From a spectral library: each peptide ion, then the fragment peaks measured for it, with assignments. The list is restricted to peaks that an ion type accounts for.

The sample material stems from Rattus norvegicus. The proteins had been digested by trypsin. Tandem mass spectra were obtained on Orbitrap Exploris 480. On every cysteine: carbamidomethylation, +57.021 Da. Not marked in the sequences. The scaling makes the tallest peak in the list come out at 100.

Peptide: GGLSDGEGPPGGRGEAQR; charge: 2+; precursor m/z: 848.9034
175.12 19.2 "y1"
228.13 2.6 "b3"
315.17 2.0 "b4"
374.21 9.6 "y3"
504.25 6.6 "y10-NH3^2"
512.77 8.8 "y10^2"
532.76 4.2 "y11-NH3^2"
541.28 41.9 "y11^2"
560.28 5.9 "y5"
598.25 1.9 "b7-H2O"
605.80 1.6 "y12^2"
625.30 2.0 "y13-H2O^2"
634.31 100.0 "y13^2"
683.31 2.2 "y14-NH3^2"
691.82 2.5 "y14^2"
735.34 2.5 "y15^2"
813.40 3.5 "y8-NH3"
839.90 15.0 "precursor-H2O^2"
840.40 19.7 "precursor-NH3^2"
910.45 9.1 "y9-NH3"
1007.50 9.8 "y10-NH3"
1064.52 11.7 "y11-NH3"
1137.53 2.6 "b13"
1250.59 3.6 "y13-NH3"
1295.59 1.7 "a15"
1323.59 6.6 "b15"
1365.61 1.9 "y14-NH3"
1452.64 1.8 "y15-NH3"
1494.69 3.4 "a17"
1522.69 7.7 "b17"
ID confidence: firm

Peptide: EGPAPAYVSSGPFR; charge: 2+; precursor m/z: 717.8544
120.08 26.7 "immonium F"
136.08 38.2 "immonium Y"
141.10 13.0 "PA-CO internal"
155.08 6.5 "GP internal"
169.10 19.4 "PA internal"
175.12 20.7 "y1"
187.07 6.7 "b2"
187.11 9.2 "VS internal"
226.12 8.2 "GPA internal"
266.11 32.7 "b3-H2O"
284.12 17.4 "b3"
332.16 9.6 "PAY internal"
337.15 9.2 "b4-H2O"
540.78 13.5 "y10^2"
650.33 22.4 "y6"
749.39 21.4 "y7"
912.46 30.7 "y8"
983.50 14.7 "y9"
1080.55 100.0 "y10"
1151.58 7.4 "y11"
ID confidence: firm